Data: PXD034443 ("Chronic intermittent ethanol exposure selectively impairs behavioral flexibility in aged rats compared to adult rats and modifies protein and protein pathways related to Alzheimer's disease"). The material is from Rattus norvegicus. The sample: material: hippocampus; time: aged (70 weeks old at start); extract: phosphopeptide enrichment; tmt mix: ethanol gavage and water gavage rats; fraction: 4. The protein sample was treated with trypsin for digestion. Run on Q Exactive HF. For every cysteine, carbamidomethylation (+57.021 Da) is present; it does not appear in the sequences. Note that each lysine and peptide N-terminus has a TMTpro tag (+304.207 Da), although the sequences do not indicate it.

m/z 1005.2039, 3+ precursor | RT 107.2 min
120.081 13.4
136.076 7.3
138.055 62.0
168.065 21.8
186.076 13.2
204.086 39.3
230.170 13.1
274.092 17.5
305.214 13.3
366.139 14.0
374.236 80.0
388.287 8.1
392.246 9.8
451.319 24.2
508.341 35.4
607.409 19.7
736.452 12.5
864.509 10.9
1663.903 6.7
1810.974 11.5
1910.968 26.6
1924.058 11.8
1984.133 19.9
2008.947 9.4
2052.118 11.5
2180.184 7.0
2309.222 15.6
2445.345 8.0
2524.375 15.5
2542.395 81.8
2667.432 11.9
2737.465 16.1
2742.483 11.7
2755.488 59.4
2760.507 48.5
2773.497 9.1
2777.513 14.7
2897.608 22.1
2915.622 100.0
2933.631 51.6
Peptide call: SPPGS(ph)ARPQELVGTFIQQEVGK
ID confidence: 35%
Competing matches: S(ph)PPGSARPQELVGTFIQQEVGK [30%]; SPPGSARPQELVGT(ph)FIQQEVGK [20%]
Protein: Protein transport protein sec16 (Sec16a, A0A8I5ZTA3)
Protein's organism: Rattus norvegicus
Measured neutral mass: 3012.590 Da
Assignments under the best match: 508.34 = y2, 451.32 = y1, 607.41 = y3, 2309.22 = b19-H3PO4, 2524.38 = y21-H3PO4, 120.08 = immonium F, 305.21 = cleaved tag, 736.45 = y4, 1924.06 = b16-H3PO4, 1810.97 = b15-H3PO4, 2052.12 = b17-H3PO4, 864.51 = y5, 392.25 = b1, 2180.18 = b18-H3PO4, 1663.90 = b14-H3PO4